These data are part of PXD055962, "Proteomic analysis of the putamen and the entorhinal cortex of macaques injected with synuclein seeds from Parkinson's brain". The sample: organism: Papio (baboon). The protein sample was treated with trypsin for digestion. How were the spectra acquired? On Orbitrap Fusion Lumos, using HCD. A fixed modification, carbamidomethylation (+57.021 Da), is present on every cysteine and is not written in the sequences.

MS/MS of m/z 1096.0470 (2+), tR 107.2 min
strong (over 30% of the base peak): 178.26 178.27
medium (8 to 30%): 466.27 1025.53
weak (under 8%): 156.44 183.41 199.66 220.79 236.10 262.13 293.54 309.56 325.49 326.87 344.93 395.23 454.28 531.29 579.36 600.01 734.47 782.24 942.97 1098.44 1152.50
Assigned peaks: 395.23 is b(4) | 466.27 is b(5) | 531.29 is y(5) | 1025.53 is y(9)
Rank 1: (-17.03)-QLGLAEDEDVLFTVFAQGQK 60% or another sequence or form 40%
Neutral mass: 2190.079 Da